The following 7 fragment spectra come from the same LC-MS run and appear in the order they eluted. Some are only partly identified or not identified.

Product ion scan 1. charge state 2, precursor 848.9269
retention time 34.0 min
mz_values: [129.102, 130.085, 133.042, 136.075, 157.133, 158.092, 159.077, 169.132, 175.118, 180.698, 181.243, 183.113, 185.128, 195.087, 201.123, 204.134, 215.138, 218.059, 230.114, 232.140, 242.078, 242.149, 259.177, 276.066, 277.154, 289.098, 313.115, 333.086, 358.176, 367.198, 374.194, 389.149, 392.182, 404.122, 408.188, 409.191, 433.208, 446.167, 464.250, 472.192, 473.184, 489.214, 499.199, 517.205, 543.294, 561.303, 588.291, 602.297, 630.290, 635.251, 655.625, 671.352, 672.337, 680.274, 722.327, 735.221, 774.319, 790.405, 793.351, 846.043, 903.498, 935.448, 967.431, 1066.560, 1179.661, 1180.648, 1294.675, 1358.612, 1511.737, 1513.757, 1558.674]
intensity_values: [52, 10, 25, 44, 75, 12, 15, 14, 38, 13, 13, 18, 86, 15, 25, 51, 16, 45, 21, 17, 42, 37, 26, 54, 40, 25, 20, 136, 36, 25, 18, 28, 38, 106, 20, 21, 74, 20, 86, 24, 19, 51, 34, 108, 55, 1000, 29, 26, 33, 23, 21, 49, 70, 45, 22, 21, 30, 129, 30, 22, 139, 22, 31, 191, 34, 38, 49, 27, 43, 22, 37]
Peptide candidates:
1. IAGC[Carbamidomethyl]DIYLTQPPYGK at M+1: 0.99
Cleavages seen: 11 of 14
Matched peaks:
  129.10 y1-H2O
  130.09 y1-NH3
  133.04 C(cam) immonium
  136.08 Y immonium
  157.13 a2
  185.13 b2
  204.13 y2
  215.14 internal-LT
  218.06 internal-GC[Carbamidomethyl]
  230.11 internal-TQ
  242.15 b3
  276.07 internal-C[Carbamidomethyl]D
  277.15 internal-IY
  289.10 internal-AGC[Carbamidomethyl]
  333.09 internal-GC[Carbamidomethyl]D
  358.18 internal-PPY
  367.20 y3
  389.15 internal-C[Carbamidomethyl]DI
  392.18 internal-DIY
  404.12 internal-AGC[Carbamidomethyl]D
  446.17 internal-GC[Carbamidomethyl]DI
  464.25 y4
  489.21 a5
  499.20 b5-H2O
  517.21 b5
  561.30 y5
  602.30 a6
  630.29 b6
  672.34 y6-NH3
  790.41 y7
  793.35 b7
  903.50 y8
  1066.56 y9
  1179.66 y10
  1294.68 y11
  1511.74 y13

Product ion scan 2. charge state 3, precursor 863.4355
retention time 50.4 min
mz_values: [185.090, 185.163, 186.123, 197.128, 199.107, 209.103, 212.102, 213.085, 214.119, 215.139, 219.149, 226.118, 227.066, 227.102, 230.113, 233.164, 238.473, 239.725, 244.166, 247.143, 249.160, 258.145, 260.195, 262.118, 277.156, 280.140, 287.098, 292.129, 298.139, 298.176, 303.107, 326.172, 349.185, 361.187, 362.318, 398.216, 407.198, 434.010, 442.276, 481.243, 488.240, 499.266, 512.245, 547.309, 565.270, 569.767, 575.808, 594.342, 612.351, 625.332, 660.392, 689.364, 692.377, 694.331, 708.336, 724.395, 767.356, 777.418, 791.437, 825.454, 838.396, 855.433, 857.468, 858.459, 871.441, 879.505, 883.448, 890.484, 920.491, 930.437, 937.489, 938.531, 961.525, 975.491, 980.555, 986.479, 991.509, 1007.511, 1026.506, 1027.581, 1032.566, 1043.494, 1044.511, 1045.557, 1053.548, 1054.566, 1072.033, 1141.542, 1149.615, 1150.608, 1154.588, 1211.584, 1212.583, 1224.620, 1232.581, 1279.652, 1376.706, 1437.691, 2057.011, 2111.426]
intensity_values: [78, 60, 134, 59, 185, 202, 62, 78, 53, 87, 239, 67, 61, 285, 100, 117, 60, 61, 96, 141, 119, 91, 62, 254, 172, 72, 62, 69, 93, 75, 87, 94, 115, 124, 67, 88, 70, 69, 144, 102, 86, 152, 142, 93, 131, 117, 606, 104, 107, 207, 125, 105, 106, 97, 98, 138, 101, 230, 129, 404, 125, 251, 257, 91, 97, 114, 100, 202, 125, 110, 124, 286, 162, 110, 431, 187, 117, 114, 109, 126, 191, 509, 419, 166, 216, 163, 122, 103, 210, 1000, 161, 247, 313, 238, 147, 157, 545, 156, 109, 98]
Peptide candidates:
1. FLHTLENMGPAPEPN[Deamidated]LTVLYSSR at M+1: 0.90
Cleavages seen: 16 of 22
Matched peaks:
  226.12 internal-GPA
  233.16 a2
  298.14 internal-APE
  326.17 internal-PN[Deamidated]L
  349.19 y3
  398.22 b3
  481.24 internal-HTLE
  499.27 b4
  512.25 y4
  575.81 y10++
  594.34 b5-H2O
  612.35 b5
  625.33 y5
  724.40 y6
  825.45 y7
  838.40 b7-NH3
  855.43 b7
  938.53 y8
  986.48 b8
  1043.49 b9
  1053.55 y9
  1150.61 y10
  1154.59 b21-H2O++
  1211.58 b11
  1212.58 b11 iso1
  1279.65 y11
  1376.71 y12
  1437.69 b13

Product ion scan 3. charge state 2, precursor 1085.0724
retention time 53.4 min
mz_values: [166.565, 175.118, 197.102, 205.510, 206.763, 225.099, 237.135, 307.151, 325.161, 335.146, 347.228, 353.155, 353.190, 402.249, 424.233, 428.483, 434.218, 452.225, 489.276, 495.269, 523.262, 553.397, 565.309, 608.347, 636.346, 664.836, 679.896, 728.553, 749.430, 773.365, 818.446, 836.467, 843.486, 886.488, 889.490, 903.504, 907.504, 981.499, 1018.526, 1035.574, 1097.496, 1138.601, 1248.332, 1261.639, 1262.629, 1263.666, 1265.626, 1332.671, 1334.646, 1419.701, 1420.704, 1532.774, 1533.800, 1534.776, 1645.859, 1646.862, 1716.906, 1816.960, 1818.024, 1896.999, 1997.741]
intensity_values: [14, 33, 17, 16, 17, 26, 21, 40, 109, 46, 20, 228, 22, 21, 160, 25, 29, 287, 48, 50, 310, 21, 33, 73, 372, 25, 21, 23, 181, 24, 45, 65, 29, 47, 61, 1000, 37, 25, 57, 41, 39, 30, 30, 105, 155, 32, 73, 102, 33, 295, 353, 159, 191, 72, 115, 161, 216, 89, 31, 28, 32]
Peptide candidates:
1. AGSHVALISAGWDPGLFSLNR at M+1: 0.99
Cleavages seen: 14 of 20
Matched peaks:
  175.12 y1
  197.10 internal-SH-CO
  225.10 internal-SH
  237.14 internal-HV
  325.16 a4
  335.15 b4-H2O
  353.16 b4
  402.25 y3
  424.23 a5
  434.22 b5-H2O
  452.23 b5
  489.28 y4
  495.27 a6
  523.26 b6
  608.35 a7
  636.35 b7
  749.43 b8
  818.45 b9-H2O
  836.47 b9
  886.49 y8-NH3
  889.49 b10-H2O
  903.50 y8
  907.50 b10
  1018.53 y9
  1261.64 y11
  1265.63 b13
  1332.67 y12
  1419.70 b15
  1420.70 b15 iso1
  1532.77 b16
  1645.86 y15
  1646.86 y15 iso1
  1716.91 y16

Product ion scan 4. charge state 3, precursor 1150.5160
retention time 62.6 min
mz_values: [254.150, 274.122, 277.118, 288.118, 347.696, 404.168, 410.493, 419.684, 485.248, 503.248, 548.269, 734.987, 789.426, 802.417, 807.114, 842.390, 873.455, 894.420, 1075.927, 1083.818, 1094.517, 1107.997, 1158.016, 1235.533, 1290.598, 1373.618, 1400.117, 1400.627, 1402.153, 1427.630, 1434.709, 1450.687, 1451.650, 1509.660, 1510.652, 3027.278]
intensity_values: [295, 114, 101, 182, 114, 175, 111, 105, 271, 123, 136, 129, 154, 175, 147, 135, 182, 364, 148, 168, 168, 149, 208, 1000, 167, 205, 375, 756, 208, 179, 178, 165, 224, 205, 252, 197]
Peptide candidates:
1. LSAEFTPEEMVSHSFFVHHPEDFFDFYR at M+2: 0.60
Matched peaks:
  254.15 b3-H2O
  288.12 internal-SAE
  485.25 y3
  548.27 b5
  894.42 y6
  1235.53 y9
  1400.12 y22++
  1400.63 y22++ iso1
  1509.66 y11
  1510.65 y11 iso1

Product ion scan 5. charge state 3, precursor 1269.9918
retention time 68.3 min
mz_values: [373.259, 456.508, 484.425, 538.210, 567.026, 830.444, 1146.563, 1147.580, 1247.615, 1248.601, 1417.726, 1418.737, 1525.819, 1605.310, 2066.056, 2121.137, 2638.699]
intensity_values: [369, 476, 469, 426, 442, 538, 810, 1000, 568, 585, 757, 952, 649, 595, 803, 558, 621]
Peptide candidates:
1. LEGGAAVC[Carbamidomethyl]SQIGAITAAGIPVMAHLGLTPQSVNAFGGNR at M+2: 0.55
2. LEGGAAVC[Carbamidomethyl]SQ[Deamidated]IGAITAAGIPVMAHLGLTPQSVNAFGGNR at M+1: 0.05
The extra dalton could be deamidation or an isotope peak.
Matched peaks under the best match:
  1146.56 y11
  1247.62 y12
  1417.73 y14
  1418.74 y14 iso1
  2066.06 y20

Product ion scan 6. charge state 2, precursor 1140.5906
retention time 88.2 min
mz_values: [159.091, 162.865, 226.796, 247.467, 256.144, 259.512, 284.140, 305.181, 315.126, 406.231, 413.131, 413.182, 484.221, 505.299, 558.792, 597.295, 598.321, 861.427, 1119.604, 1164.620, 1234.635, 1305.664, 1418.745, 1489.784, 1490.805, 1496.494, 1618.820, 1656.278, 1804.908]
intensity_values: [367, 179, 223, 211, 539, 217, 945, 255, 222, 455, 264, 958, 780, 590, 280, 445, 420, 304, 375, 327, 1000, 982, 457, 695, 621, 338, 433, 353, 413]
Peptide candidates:
1. LTYPWEALADLSDWIVTTGK at M+1: 0.98
Cleavages seen: 10 of 19
Matched peaks:
  159.09 W immonium
  256.14 internal-PW-CO
  284.14 internal-PW
  305.18 y3
  406.23 y4
  413.18 internal-PWE
  484.22 internal-PWEA
  505.30 y5
  861.43 b7
  1119.60 y10
  1234.64 y11
  1305.66 y12
  1418.75 y13
  1489.78 y14
  1618.82 y15
  1804.91 y16

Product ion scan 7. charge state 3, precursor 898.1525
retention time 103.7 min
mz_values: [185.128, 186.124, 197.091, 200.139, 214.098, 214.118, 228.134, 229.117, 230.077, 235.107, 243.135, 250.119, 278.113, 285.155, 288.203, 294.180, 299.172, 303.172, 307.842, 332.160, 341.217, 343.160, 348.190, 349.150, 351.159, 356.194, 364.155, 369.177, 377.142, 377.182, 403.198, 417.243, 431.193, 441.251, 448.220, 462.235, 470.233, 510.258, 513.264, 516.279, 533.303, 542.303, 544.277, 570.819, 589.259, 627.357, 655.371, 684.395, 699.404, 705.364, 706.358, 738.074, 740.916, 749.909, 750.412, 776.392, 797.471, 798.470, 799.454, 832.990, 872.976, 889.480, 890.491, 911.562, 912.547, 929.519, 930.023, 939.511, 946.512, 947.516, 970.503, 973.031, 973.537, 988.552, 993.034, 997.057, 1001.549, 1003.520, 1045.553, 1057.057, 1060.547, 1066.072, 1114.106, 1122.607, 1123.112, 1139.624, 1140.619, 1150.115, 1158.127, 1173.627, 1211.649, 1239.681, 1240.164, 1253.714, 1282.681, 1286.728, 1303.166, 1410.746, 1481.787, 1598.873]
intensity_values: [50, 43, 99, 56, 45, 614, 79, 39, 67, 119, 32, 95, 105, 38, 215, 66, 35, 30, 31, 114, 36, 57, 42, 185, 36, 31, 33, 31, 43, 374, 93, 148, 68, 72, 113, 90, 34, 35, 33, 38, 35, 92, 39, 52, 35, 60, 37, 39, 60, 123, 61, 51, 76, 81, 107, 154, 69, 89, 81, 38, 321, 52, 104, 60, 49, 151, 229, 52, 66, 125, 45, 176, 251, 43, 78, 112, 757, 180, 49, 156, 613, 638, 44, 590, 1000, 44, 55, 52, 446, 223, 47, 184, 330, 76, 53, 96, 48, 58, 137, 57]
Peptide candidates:
1. VNYALEGSIFVAGAAIQWLRDELR at M+1: 0.99
Cleavages seen: 12 of 23
Matched peaks:
  185.13 internal-AL
  186.12 a2
  197.09 b2-NH3
  214.12 b2
  228.13 internal-VAG
  235.11 internal-YA
  243.14 internal-LE
  250.12 internal-NY-CO
  278.11 internal-NY
  288.20 y2
  299.17 internal-VAGA
  348.19 internal-YAL
  349.15 internal-NYA
  377.18 b3
  417.24 y3
  431.19 b4-NH3
  448.22 b4
  462.24 internal-NYAL
  544.28 b5-NH3
  740.92 y13-H2O++
  749.91 y13++
  750.41 y13++ iso1
  799.45 y14++
  872.98 y15++
  929.52 y16++
  930.02 y16++ iso1
  970.50 y7-NH3
  973.03 y17++
  973.54 y17++ iso1
  993.03 y18-NH3++
  1001.55 y18++
  1057.06 y19-H2O++
  1066.07 y19++
  1114.11 y20-NH3++
  1122.61 y20++
  1123.11 y20++ iso1
  1158.13 y21++
  1211.65 y9-NH3
  1282.68 y10-NH3
  1410.75 y12-NH3
  1481.79 y13-NH3

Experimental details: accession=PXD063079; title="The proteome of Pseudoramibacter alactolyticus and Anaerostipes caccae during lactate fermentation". The study's record names Anaerostipes caccae and Pseudoramibacter alactolyticus. Recorded for this sample: material: cells; time: mid-exponential phase. Cleavage enzyme: trypsin. Run on Q Exactive, fragmented with HCD.